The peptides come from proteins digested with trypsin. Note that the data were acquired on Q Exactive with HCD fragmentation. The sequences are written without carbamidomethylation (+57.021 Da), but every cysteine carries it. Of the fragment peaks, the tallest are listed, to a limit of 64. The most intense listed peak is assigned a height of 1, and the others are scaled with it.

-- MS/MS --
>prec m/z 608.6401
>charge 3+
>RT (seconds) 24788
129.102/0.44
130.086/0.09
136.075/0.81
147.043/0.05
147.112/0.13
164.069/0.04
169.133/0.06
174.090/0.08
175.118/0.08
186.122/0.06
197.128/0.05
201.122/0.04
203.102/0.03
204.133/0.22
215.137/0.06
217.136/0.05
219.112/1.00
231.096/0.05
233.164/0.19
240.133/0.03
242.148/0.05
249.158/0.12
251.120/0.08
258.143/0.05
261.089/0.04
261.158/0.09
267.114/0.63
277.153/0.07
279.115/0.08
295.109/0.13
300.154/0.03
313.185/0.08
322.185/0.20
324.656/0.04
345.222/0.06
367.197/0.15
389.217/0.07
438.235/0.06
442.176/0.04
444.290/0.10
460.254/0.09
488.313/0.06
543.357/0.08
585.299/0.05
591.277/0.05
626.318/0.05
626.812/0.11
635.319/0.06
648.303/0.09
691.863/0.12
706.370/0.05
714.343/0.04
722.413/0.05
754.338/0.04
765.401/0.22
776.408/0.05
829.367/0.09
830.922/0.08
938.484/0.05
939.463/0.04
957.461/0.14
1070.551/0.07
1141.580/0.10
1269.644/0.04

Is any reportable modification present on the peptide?
No, nothing to report.

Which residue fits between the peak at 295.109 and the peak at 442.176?
The gap amounts to 147.067; the matching residue is phenylalanine (F) at residue mass 147.068.

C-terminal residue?
K (lysine).

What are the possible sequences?
YMFLQAIKDEFAYGK
Match confidence: 0.99

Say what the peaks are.
y1-H2O (129.102), y1-NH3 (130.086), immonium Y (136.075), y1 (147.112), y2-H2O (186.122), y2 (204.133), internal FA (219.112), internal FL-CO (233.164), internal LQ (242.148), internal MF-CO (251.120), internal FL (261.158), a2 (267.114), internal MF (279.115), b2 (295.109), internal LQA (313.185), y3 (367.197), internal FLQ (389.217), y4 (438.235), b3 (442.176), internal FLQA (460.254), y5 (585.299), y11-H2O++ (626.318), y11-NH3++ (626.812), y11++ (635.319), y12++ (691.863), y6 (714.343), y13++ (765.401), y7 (829.367), y14++ (830.922), y8-H2O (939.463), y8 (957.461), y9 (1070.551), y10 (1141.580), y11 (1269.644)